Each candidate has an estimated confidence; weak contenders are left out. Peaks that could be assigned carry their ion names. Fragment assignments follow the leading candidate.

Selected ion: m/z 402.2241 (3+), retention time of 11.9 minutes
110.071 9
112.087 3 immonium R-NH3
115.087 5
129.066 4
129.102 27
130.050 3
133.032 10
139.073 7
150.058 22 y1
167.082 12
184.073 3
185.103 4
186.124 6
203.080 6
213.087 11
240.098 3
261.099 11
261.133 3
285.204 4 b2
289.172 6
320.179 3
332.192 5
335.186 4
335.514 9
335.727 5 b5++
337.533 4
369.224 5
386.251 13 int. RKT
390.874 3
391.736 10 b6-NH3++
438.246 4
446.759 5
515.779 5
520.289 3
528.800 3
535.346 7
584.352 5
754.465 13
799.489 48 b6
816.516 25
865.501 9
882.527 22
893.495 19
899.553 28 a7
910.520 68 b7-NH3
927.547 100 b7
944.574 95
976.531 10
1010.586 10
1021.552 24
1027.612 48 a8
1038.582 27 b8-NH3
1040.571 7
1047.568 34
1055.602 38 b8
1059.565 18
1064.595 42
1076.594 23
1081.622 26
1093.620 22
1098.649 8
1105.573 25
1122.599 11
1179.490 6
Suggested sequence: KRKTREQQM (confidence 0.99)
Modifications: none
Chemical formula: C48H89N19O15S
Monoisotopic mass: 1203.6506 Da
Backbone bonds with an ion: 5 of 8
Protein match: Protein BEX4 (BEX4, Q9NWD9)
Neutral mass: 1203.650 Da
Order not fixed by the main ion series: K1-R2, K3-R5

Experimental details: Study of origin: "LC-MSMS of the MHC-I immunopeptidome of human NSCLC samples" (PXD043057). The material is from Homo sapiens. Experimental condition: material: lung tumor tissue; clinical group: non-small cell lung carcinoma; extract: MHC class I immunoprecipitation (W6/32), eluted peptides. The samples were not digested with a protease. Run on orbitrap.